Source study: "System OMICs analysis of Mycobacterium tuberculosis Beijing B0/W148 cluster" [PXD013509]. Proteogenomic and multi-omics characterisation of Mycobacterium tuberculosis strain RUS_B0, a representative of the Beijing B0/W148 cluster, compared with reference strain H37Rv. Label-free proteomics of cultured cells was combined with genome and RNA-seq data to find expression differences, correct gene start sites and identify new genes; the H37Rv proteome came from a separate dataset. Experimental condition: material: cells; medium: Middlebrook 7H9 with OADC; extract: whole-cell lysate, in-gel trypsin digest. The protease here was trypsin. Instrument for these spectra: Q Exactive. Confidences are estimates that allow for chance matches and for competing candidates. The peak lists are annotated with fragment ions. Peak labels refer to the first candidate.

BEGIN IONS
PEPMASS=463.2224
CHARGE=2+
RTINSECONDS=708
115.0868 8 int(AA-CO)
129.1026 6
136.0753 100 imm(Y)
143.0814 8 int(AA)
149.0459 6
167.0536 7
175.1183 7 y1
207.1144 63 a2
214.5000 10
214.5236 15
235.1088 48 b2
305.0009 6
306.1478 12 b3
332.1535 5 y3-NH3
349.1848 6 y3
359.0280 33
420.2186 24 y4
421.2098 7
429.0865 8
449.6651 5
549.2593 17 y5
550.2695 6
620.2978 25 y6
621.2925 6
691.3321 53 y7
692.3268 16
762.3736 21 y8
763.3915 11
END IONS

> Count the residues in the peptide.
9 residues in total.

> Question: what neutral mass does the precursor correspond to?
From (m/z − 1.00728) × 2 we get 924.430 Da.

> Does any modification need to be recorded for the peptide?
Negative.

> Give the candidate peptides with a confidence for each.
YAAAEASSR - very high, 99%

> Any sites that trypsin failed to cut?
Missed sites: 0.

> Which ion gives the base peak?
The annotation at m/z 136.0753 is imm(Y), which stands for the immonium ion of tyrosine.